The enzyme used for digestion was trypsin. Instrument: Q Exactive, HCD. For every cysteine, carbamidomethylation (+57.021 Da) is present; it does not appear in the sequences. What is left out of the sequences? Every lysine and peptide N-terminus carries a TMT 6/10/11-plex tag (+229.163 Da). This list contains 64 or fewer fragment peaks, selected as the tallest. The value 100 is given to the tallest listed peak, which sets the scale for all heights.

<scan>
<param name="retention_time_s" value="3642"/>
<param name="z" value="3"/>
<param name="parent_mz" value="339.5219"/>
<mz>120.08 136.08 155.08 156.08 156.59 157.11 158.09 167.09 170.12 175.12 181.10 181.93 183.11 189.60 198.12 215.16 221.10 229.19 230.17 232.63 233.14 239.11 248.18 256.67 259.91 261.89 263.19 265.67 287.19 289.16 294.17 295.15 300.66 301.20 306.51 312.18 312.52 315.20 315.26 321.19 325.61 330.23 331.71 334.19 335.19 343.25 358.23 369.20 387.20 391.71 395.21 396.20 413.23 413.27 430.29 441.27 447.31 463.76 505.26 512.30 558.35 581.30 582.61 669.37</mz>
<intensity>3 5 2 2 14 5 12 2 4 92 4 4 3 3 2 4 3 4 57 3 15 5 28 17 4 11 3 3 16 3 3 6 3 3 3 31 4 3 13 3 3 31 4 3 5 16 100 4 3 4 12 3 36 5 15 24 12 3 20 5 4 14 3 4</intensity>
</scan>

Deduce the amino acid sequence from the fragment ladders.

Taking the precursor at m/z 339.5219 with its charge of 3+, we get a neutral mass of 1015.544 Da.

y ladder as read from the C-terminus, with water plus a proton (19.018) as the base:
y1 175.12: +156.10 = R
y2 312.18: +137.06 = H
y3 413.23: +101.05 = T
y4 512.30: +99.07 = V
What is left from the last y ion to MH+: 504.25 = a gap, perhaps M(+15.99) + Q, after taking off the terminal +229.16

In the b series, reading runs from the N-terminus and begins at a proton (1.007):
b1 287.19: +286.18 = G with the terminal +229.16
b2 358.23: +71.04 = A
b3 505.26: +147.03 = M(+15.99)

GAM(+15.99)VTHR matches; calculated mass 1015.544 Da.

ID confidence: 99%
Annotated peaks:
| m/z | ion |
|---|---|
| 156.59 | y(2)++ |
| 157.11 | y(1)-H2O |
| 158.09 | y(1)-NH3 |
| 175.12 | y(1) |
| 221.10 | internal TH-H2O |
| 230.17 | tag ion |
| 239.11 | internal TH |
| 287.19 | b(1) |
| 294.17 | y(2)-H2O |
| 295.15 | y(2)-NH3 |
| 312.18 | y(2) |
| 330.23 | a(2) |
| 358.23 | b(2) |
| 395.21 | y(3)-H2O |
| 396.20 | y(3)-NH3 |
| 413.23 | y(3) |
| 441.27 | b(3)-CH4SO |
| 505.26 | b(3) |
| 512.30 | y(4) |